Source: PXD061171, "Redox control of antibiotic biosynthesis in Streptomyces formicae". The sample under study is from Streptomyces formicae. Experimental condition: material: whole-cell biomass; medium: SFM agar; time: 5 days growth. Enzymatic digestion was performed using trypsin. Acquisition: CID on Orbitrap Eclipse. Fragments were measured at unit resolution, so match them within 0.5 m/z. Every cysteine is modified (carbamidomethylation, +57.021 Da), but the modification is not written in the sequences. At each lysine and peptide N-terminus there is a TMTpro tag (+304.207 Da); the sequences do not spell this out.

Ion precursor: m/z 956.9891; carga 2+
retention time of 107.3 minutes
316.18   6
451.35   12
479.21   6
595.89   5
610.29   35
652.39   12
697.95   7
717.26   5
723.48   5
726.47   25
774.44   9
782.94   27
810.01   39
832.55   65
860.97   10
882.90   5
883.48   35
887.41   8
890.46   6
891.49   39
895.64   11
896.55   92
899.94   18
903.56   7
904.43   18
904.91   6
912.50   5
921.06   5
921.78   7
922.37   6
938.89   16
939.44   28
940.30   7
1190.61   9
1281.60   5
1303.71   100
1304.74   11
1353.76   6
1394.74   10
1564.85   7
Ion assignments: y9 (890.46) | b4 (895.64) | b8 (1281.60) | b9 +I (1394.74) | b11 +GL (1564.85)
Putative peptide: FAWWGAEEIGLVGSS [probable]
PTMs: only the fixed ones | Monoisotopic mass: 1911.9692 Da | Mass error: -2.9 ppm | Matched intensity: 5% | Cleavages seen: 5 of 14 | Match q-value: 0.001 | Protein match: Aminopeptidase Y (Arg, Lys, Leu preference) (KY5_4733c, A0A291QDH2) | Protein's organism: Streptomyces formicae | Neutral mass: 1911.964 Da